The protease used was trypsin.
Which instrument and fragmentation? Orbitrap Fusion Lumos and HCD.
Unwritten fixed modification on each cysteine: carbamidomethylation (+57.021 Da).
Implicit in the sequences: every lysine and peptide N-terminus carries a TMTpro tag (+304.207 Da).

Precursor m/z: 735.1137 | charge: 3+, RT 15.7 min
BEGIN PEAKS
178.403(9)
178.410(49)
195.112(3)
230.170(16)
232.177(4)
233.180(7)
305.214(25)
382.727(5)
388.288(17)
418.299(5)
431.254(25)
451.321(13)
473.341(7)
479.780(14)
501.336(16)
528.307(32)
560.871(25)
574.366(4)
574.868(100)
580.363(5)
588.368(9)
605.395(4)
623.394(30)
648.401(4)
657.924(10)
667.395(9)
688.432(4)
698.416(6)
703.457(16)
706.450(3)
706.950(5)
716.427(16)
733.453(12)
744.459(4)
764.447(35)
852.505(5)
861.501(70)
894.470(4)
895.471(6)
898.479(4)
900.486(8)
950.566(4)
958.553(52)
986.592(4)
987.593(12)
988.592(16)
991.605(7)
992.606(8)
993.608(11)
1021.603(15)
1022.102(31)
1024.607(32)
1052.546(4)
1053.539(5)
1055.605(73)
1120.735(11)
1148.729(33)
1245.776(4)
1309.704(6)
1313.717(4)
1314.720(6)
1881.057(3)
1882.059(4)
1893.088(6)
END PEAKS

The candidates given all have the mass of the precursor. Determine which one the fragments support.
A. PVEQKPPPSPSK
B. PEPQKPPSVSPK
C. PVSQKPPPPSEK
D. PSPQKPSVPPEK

C = PVSQKPPPPSEK. b and y ions with a match: 2 for A, 1 for B, 19 for C and 2 for D.

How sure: almost certain
Peak annotations: {"b5 2+": 574.868, "y7": 1055.605, "y5": 861.501, "y6": 958.553, "y4": 764.447, "b5": 1148.729, "y7 2+": 528.307, "b6 2+": 623.394, "y5 2+": 431.254, "cleaved tag": 305.214, "b2": 501.336, "b4": 716.427, "y6 2+": 479.780, "y1": 451.321, "a5": 1120.735, "b3": 588.368, "y3": 667.395, "a2": 473.341, "b4-H2O": 698.416, "y2": 580.363, "y4 2+": 382.727, "a4": 688.432, "SQK internal": 648.401, "b6": 1245.776, "y8 2+": 744.459, "PP internal": 195.112}